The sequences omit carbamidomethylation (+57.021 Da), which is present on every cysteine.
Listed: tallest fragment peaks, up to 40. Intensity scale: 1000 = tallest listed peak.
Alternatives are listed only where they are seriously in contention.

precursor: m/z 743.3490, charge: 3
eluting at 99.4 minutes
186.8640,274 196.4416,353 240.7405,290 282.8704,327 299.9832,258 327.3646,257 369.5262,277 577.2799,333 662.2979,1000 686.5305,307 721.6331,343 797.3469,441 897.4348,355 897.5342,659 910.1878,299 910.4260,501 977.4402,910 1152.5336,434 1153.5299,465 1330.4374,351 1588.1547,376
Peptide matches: {"KGYFDADLNQVLSDPSDDTK": 0.90}
PTMs: none
Monoisotopic mass: 2227.0281 Da
Explained intensity: 43%
Source protein: Epiplakin 1 (EPPK1, A0A671YTV5)
Protein positions: 714-733
Organism: Sparus aurata
Order taken from the database: K1-D7, N9-Q10, L12-D14, P15-K20
Interpreted peaks: y6 662.2979, y9 977.4402, b8 910.4260, b10 iso1 1153.5299, b7 797.3469, b10 1152.5336

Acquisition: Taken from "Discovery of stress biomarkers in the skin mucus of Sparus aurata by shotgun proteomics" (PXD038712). Organism: Sparus aurata. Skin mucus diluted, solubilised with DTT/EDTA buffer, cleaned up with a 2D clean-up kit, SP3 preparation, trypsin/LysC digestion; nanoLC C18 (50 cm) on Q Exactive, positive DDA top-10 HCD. Sample details: material: skin mucus; treatment: hypoxia. Protease used: trypsin. Acquired on Q Exactive.